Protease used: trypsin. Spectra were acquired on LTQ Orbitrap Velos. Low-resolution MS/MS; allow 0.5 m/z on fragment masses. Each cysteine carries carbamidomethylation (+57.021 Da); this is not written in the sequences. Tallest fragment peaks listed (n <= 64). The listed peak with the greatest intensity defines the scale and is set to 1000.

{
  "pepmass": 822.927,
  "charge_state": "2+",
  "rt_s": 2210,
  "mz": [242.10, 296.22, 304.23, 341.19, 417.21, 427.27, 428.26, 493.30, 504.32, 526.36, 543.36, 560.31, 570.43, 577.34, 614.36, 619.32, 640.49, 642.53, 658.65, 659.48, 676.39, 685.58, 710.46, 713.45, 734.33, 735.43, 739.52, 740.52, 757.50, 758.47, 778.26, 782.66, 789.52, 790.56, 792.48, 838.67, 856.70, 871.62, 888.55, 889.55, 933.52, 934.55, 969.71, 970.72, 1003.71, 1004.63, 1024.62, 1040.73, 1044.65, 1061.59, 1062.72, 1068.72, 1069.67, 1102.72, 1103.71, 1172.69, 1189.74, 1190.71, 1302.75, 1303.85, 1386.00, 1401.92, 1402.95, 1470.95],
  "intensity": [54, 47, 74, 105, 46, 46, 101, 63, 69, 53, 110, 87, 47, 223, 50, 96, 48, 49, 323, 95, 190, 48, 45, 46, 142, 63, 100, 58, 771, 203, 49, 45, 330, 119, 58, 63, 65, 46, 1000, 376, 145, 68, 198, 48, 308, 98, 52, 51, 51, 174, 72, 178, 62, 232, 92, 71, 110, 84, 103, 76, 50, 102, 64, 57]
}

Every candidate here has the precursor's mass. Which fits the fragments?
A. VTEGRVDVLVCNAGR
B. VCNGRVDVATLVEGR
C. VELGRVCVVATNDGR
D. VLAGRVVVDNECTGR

Choice A (VTEGRVDVLVCNAGR). b and y ion matches: 18 for A, 4 for B, 3 for C and 4 for D.

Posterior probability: 0.99
Assignments:
417.21  y4
577.34  y5
676.39  y6
789.52  y7
888.55  y8
1003.71  y9
1102.72  y10
658.65  y12²⁺
543.36  b5
642.53  b6
757.50  b7
856.70  b8
969.71  b9
1068.72  b10
1470.95  b14
560.31  y5-NH3
871.62  y8-NH3
493.30  y9-H2O²⁺
526.36  b5-NH3
739.52  b7-H2O
838.67  b8-H2O
1040.73  a10
758.47  b7+i
790.56  y7+i
889.55  y8+i
970.72  b9+i
1004.63  y9+i
1069.67  b10+i
1103.71  y10+i